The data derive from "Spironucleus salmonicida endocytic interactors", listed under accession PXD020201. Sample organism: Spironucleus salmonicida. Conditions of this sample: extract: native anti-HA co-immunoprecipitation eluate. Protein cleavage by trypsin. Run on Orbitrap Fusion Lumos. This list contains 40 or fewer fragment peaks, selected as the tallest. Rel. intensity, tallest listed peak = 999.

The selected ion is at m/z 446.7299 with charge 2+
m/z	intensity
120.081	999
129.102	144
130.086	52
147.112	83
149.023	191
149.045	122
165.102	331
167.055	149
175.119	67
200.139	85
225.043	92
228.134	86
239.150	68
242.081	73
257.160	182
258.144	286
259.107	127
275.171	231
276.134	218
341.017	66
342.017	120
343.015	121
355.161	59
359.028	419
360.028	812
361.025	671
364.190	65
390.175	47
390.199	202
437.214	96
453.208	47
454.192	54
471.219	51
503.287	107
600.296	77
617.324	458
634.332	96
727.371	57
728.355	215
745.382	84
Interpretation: FQNIDQK
Assignment confidence: 0.60
Other candidates: FQNLDQK, 0.40
These differ only by I and L, which have the same mass.
Precursor neutral mass: 891.445 Da
Fragment annotation, assuming the first: 120.081: immonium F, 129.102: y1-H2O, 130.086: y1-NH3, 147.112: y1, 200.139: NI-CO internal, 228.134: NI internal, 257.160: y2-H2O, 258.144: y2-NH3, 259.107: b2-NH3, 275.171: y2, 276.134: b2, 364.190: y6-H2O++, 390.175: b3, 390.199: y3, 471.219: QNID internal, 600.296: y5-NH3, 617.324: y5, 727.371: y6-H2O, 728.355: y6-NH3, 745.382: y6